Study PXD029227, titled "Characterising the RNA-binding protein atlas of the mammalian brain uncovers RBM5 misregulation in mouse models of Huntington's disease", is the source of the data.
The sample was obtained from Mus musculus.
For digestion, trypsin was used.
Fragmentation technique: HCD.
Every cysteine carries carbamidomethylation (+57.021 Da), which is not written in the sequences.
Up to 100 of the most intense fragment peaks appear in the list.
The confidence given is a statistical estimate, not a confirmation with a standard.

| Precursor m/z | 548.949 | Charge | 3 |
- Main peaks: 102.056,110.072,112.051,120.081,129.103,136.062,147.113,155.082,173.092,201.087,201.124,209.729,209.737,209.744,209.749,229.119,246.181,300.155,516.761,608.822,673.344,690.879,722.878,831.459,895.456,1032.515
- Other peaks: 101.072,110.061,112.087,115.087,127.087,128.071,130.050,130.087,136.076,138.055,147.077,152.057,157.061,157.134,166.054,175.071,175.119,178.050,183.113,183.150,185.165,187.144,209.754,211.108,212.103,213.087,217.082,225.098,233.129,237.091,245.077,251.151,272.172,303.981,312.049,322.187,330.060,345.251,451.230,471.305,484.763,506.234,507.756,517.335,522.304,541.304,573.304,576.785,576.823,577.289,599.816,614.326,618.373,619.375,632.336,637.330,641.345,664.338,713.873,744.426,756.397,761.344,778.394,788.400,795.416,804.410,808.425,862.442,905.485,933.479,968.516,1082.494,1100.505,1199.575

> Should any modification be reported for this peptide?
Yes, specifically oxidation on M11.

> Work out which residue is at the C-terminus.
K = lysine.

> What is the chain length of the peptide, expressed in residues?
16 residues long.

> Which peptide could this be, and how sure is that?
AEVEALHSSGM[+15.9949]TAVVK
Assignment confidence: confident, 99%

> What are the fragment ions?
imm E: 102.056
imm H: 110.072
y1-H2O: 129.103
y1-NH3: 130.087
int. SS-CO: 147.077
y1: 147.113
int. SS-H2O: 157.061
a2: 173.092
int. SS: 175.071
b2: 201.087
int. EV-CO: 201.124
int. EV-H2O: 211.108
int. HS: 225.098
int. EV: 229.119
y2: 246.181
int. LH: 251.151
b3: 300.155
int. ALH: 322.187
y3: 345.251
int. EALH: 451.230
y10-CH4SO 2+: 484.763
y10-H2O 2+: 507.756
y10 2+: 516.761
y5: 517.335
y11-CH4SO 2+: 541.304
y11 2+: 573.304
y12-CH4SO 2+: 576.823
y12-H2O 2+: 599.816
y12 2+: 608.822
y13-CH4SO 2+: 641.345
y13-H2O 2+: 664.338
y13 2+: 673.344
y14-CH4SO 2+: 690.879
y14-H2O 2+: 713.873
y14 2+: 722.878
y8-CH4SO: 744.426
y15-H2O 2+: 778.394
y8: 808.425
y9-CH4SO: 831.459
y9: 895.456
y10-CH4SO: 968.516
y10: 1032.515

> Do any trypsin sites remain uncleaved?
No missed cleavages.